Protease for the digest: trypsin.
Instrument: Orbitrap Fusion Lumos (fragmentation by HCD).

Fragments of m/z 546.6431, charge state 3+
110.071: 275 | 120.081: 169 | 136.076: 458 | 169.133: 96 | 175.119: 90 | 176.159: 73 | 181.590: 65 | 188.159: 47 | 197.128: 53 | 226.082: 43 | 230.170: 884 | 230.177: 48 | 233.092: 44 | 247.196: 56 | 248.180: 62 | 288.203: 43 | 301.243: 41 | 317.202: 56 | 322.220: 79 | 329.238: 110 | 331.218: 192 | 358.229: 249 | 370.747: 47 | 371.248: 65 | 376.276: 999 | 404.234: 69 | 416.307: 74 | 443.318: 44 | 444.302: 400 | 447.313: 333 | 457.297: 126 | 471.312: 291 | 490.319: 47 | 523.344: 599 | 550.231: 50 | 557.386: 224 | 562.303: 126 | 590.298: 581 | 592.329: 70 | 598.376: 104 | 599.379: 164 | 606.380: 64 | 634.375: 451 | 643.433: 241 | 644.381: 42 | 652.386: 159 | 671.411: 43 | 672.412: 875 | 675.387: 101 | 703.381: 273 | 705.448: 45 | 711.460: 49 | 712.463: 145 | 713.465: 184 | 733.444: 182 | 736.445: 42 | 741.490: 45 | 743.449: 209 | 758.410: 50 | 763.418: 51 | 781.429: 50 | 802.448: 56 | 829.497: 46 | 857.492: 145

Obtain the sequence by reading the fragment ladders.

The 3+ precursor at m/z 546.6431 corresponds to a neutral mass of 1636.907 Da.

From the C-terminus, the y series, with water plus one proton (19.018) as its origin:
y1 376.276: +357.258 = K(+229.16)
y2 523.344: +147.068 = F
y3 652.386: +129.042 = E
y4 781.429: +129.043 = E
What is left from the last y ion to MH+: 856.49 = an unread stretch

b series, N-terminal end first, starting from the mass of a proton (1.007):
b1 331.218: +330.211 = T with the terminal +229.16
b2 444.302: +113.084 = L/I
b3 557.386: +113.084 = L/I
b4 672.412: +115.026 = D
b5 743.449: +71.037 = A
b6 857.492: +114.043 = N

Matched peptide: (+229.16)-TILDANEEFK(+229.16). Calculated mass: 1636.908 Da. Caveat: nothing in these steps tells L from I.

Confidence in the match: high
Annotation:
| m/z | ion |
|---|---|
| 120.081 | Imm-F |
| 230.170 | intact tag |
| 331.218 | b1 |
| 376.276 | y1 |
| 416.307 | a2 |
| 444.302 | b2 |
| 523.344 | y2 |
| 557.386 | b3 |
| 634.375 | y3-H2O |
| 652.386 | y3 |
| 672.412 | b4 |
| 743.449 | b5 |
| 763.418 | y4-H2O |
| 781.429 | y4 |
| 829.497 | a6 |
| 857.492 | b6 |